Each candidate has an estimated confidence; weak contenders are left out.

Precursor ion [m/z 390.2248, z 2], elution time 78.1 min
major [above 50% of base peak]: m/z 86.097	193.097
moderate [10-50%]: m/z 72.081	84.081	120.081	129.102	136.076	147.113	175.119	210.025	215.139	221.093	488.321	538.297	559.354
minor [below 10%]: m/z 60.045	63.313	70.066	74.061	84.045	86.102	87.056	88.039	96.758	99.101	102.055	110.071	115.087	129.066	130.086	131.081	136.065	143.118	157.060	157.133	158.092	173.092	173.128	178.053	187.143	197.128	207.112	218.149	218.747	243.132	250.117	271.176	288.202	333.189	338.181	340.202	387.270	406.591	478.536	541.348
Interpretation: GYATVLR
Probability: 0.99
Not ruled out: none found
Elemental formula: C35H58N10O10 | Intensity explained: 60% | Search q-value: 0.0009 | Precursor neutral mass: 778.435 Da | Order not fixed by the main ion series: G1-Y2
Labelled peaks:
- 175.119: y1
- 288.202: y2
- 387.270: y3
- 488.321: y4
- 559.354: y5
- 221.093: b2
- 158.092: y1-NH3
- 271.176: y2-NH3
- 541.348: y5-H2O
- 193.097: a2
- 173.092: int(AT)
- 72.081: immonium V
- 74.061: immonium T
- 86.097: immonium L/I
- 136.076: immonium Y

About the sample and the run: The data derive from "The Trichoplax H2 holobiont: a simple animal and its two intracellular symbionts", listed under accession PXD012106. Organism: Trichoplax sp. H2. Conditions of this sample: material: whole animals. Digestion protease: trypsin. Acquisition details: instrument Q Exactive, fragmentation HCD.